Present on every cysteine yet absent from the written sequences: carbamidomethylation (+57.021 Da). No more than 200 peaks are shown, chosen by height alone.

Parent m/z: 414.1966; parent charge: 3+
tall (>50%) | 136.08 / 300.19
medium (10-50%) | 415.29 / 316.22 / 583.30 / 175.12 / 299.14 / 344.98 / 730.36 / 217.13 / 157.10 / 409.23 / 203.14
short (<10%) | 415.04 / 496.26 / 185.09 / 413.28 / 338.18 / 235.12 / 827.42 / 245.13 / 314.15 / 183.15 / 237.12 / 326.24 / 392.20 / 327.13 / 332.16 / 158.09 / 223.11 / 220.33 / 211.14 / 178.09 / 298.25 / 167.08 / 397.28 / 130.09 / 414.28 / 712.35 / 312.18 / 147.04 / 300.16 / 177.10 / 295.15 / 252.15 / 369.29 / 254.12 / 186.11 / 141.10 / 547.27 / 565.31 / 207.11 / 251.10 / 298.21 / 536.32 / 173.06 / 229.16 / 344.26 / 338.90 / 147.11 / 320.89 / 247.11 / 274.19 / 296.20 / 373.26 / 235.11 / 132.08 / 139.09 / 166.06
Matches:
1) YYSPFSSPHR (0.99)
Calculated monoisotopic mass: 1239.5673 Da
Explained intensity: 55%
Organism: Equus caballus
Observed mass: 1239.568 Da
Residues the ladder does not order: none
Ions assigned: 136.08 [imm Y] | 157.10 [int. SP-28] | 158.09 [y1-17] | 167.08 [int. SP-18] | 175.12 [y1] | 185.09 [int. SP] | 207.11 [int. FS-28] | 217.13 [int. PF-28] | 223.11 [int. YS-28] | 235.11 [int. FS] | 235.12 [int. PH] | 245.13 [int. PF] | 251.10 [int. YS] | 295.15 [y2-17] | 299.14 [a2] | 312.18 [y2] | 314.15 [int. SPF-18] | 327.13 [b2] | 332.16 [int. SPF] | 392.20 [y3-17] | 409.23 [y3] | 496.26 [y4] | 583.30 [y5] | 712.35 [y6-18] | 730.36 [y6] | 827.42 [y7]

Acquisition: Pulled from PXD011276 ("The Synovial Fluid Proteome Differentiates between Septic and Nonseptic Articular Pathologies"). organism=Equus caballus. The sample: material: synovial fluid; health: healthy; collection: post mortem, abattoir; extract: ProteoMiner low-abundance protein enrichment, on-bead tryptic digest. Digestion: trypsin. MS instrument: Q Exactive.